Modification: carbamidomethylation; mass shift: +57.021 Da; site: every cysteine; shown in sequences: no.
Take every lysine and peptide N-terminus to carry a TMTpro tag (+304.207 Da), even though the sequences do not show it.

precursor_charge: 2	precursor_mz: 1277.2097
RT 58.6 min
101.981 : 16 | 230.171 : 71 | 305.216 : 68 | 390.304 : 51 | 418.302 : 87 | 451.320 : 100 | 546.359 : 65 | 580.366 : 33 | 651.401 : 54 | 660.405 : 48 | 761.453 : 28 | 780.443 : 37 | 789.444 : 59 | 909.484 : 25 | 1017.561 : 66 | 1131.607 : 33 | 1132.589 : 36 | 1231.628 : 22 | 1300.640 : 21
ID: LQNELDNVSTLLEEAEK (firm)
Modifications: only the fixed ones
Calculated monoisotopic mass: 2552.3831 Da
Error: +8.5 ppm
Matched intensity: 82%
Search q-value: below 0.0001
Organism: Mus musculus
Residues whose order the peaks leave open: L5-D6, V8-L12
Annotated peaks:
| m/z | ion |
|---|---|
| 305.216 | intact tag |
| 390.304 | a1 |
| 418.302 | b1 |
| 451.320 | y1 |
| 546.359 | b2 |
| 580.366 | y2 |
| 651.401 | y3 |
| 660.405 | b3 |
| 761.453 | a4 |
| 780.443 | y4 |
| 789.444 | b4 |
| 909.484 | y5 |
| 1017.561 | b6 |
| 1131.607 | b7 |

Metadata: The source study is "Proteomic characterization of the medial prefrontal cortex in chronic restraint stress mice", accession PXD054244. Source organism: Mus musculus. Digestion was done with trypsin. Instrument = Orbitrap Fusion Lumos.